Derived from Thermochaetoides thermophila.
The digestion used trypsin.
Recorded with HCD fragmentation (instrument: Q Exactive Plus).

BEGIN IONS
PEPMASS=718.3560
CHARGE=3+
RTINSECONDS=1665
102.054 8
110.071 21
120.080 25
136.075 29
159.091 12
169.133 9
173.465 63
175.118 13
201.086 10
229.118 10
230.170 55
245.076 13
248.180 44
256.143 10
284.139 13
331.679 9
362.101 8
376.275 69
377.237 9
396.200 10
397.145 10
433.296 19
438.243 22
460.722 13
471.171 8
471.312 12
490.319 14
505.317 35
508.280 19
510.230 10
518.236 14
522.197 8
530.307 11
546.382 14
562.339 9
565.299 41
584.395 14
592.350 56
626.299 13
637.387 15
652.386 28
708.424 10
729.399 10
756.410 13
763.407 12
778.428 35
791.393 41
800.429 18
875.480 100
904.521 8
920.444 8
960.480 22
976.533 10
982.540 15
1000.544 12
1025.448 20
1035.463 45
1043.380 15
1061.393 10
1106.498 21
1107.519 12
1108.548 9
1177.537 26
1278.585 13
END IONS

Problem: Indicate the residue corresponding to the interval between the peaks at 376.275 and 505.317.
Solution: Measured gap 129.042 versus residue mass 129.043: a match to glutamate (E).

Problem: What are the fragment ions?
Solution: imm E at 102.054, imm F at 120.080, imm W at 159.091, whole tag at 230.170, ED internal at 245.076, PW-CO internal at 256.143, PW internal at 284.139, y1 at 376.275, b1 at 377.237, y5²⁺ at 438.243, PEED internal at 471.171, y2 at 505.317, b2 at 508.280, b3 at 565.299, y3 at 592.350, y4 at 778.428, b5 at 791.393, y5 at 875.480, b6 at 920.444, y6 at 976.533, b7 at 1035.463, b8 at 1106.498, b9 at 1177.537, b10 at 1278.585

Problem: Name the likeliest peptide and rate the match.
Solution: [TMT6plex]-FMGPEEDAATPWSEK[TMT6plex]
Estimated probability: 99%
Lower-ranked matches: -